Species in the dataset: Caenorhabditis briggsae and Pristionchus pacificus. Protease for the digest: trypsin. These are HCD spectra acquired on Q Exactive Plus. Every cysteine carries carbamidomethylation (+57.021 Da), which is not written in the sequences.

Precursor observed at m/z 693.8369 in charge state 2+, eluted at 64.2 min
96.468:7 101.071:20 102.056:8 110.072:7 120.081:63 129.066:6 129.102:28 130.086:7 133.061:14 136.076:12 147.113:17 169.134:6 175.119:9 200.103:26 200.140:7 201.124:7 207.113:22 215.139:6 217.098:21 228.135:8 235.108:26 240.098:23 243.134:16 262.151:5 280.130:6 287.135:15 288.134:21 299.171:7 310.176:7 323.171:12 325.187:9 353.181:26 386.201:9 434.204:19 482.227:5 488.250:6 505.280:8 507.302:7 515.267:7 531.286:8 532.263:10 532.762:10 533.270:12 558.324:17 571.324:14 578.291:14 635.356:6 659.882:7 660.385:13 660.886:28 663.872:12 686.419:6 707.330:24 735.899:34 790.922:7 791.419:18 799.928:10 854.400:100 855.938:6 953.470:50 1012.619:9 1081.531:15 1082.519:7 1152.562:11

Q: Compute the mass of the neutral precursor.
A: First m/z − 1.00728, then × 2: 1385.659 Da.

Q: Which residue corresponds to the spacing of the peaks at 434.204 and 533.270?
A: The step is 99.066; valine (V) has residue mass 99.068 and matches it.

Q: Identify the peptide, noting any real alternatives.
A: FSAQVFENTTSR (prob. 99%)

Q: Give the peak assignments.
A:
- 101.071: Imm-Q
- 102.056: Imm-E
- 120.081: Imm-F
- 175.119: y1
- 200.103: AQ internal
- 200.140: QV-CO internal
- 207.113: a2
- 217.098: b2-H2O
- 228.135: QV internal
- 235.108: b2
- 262.151: y2
- 287.135: SAQ internal
- 288.134: b3-H2O
- 299.171: AQV internal
- 386.201: SAQV internal
- 434.204: b4
- 505.280: a5
- 515.267: b5-H2O
- 532.263: y9-H2O++
- 532.762: y9-H2O++ isotope
- 533.270: b5
- 578.291: y5
- 707.330: y6
- 854.400: y7
- 953.470: y8
- 1081.531: y9
- 1152.562: y10

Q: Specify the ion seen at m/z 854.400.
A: The peak at m/z 854.400 is assigned to y7, which represents the last 7 residues (FENTTSR), charge 1+.

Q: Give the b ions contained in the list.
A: b2, b4 and b5.

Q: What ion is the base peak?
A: The signal at m/z 854.400 is annotated y7: the last 7 residues (FENTTSR), charge 1+.

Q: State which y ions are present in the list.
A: y1, y2, y5, y6, y7, y8, y9 and y10.